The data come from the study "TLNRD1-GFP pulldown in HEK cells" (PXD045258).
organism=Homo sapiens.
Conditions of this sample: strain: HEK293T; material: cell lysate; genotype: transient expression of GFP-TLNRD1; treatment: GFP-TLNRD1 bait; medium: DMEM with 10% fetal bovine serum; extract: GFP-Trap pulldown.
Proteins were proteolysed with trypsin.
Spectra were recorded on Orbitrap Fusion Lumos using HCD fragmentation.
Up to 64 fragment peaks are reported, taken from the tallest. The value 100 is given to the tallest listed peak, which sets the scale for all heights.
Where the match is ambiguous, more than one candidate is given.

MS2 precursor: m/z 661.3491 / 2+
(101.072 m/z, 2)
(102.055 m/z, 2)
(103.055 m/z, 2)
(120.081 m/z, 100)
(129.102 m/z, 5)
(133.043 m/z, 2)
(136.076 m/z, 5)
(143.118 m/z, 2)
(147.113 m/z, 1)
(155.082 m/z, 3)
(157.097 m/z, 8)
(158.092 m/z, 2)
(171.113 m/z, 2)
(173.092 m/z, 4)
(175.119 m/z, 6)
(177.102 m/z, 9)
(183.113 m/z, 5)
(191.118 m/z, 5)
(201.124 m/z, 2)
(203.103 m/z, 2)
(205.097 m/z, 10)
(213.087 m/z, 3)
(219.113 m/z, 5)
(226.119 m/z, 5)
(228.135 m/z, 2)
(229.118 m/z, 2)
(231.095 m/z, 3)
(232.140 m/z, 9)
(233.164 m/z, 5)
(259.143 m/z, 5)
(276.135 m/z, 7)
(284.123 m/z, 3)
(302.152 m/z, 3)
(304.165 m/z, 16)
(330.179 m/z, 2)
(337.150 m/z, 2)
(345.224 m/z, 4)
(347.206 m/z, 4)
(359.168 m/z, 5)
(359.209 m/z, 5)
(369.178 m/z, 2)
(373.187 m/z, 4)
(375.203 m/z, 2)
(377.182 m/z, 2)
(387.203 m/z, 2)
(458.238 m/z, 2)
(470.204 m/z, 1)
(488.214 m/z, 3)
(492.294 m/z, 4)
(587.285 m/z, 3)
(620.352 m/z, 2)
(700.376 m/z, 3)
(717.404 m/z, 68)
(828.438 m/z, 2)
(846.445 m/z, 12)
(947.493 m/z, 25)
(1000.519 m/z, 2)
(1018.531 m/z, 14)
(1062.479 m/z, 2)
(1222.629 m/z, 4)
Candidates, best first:
- VGFATEPQFLGR 0.99
Elemental formula: C61H92N16O17; Calculated monoisotopic mass: 1320.6826 Da; Error: +0.8 ppm; Explained intensity: 86%; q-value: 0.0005; Protein: Talin rod domain-containing protein 1 (TLNRD1, Q9H1K6); Location: 262-273; Termini: one end was not made by the enzyme; Residues whose order the peaks leave open: none
What each peak is:
(101.072 m/z, 2) (imm(Q))
(102.055 m/z, 2) (imm(E))
(103.055 m/z, 2) (?)
(120.081 m/z, 100) (imm(F))
(129.102 m/z, 5) (a2)
(133.043 m/z, 2) (?)
(136.076 m/z, 5) (?)
(143.118 m/z, 2) (LG-CO internal)
(147.113 m/z, 1) (?)
(155.082 m/z, 3) (AT-H2O internal)
(157.097 m/z, 8) (b2)
(158.092 m/z, 2) (y1-NH3)
(171.113 m/z, 2) (LG internal)
(173.092 m/z, 4) (AT internal)
(175.119 m/z, 6) (y1)
(177.102 m/z, 9) (GF-CO internal)
(183.113 m/z, 5) (?)
(191.118 m/z, 5) (FA-CO internal)
(201.124 m/z, 2) (?)
(203.103 m/z, 2) (?)
(205.097 m/z, 10) (GF internal)
(213.087 m/z, 3) (?)
(219.113 m/z, 5) (FA internal)
(226.119 m/z, 5) (PQ internal)
(228.135 m/z, 2) (?)
(229.118 m/z, 2) (?)
(231.095 m/z, 3) (?)
(232.140 m/z, 9) (y2)
(233.164 m/z, 5) (?)
(259.143 m/z, 5) (?)
(276.135 m/z, 7) (QF internal)
(284.123 m/z, 3) (?)
(302.152 m/z, 3) (?)
(304.165 m/z, 16) (b3)
(330.179 m/z, 2) (?)
(337.150 m/z, 2) (?)
(345.224 m/z, 4) (y3)
(347.206 m/z, 4) (a4)
(359.168 m/z, 5) (?)
(359.209 m/z, 5) (y6^2)
(369.178 m/z, 2) (?)
(373.187 m/z, 4) (PQF internal)
(375.203 m/z, 2) (b4)
(377.182 m/z, 2) (GFAT internal)
(387.203 m/z, 2) (?)
(458.238 m/z, 2) (b5-H2O)
(470.204 m/z, 1) (?)
(488.214 m/z, 3) (?)
(492.294 m/z, 4) (y4)
(587.285 m/z, 3) (b6-H2O)
(620.352 m/z, 2) (y5)
(700.376 m/z, 3) (y6-NH3)
(717.404 m/z, 68) (y6)
(828.438 m/z, 2) (y7-H2O)
(846.445 m/z, 12) (y7)
(947.493 m/z, 25) (y8)
(1000.519 m/z, 2) (y9-H2O)
(1018.531 m/z, 14) (y9)
(1062.479 m/z, 2) (?)
(1222.629 m/z, 4) (y11)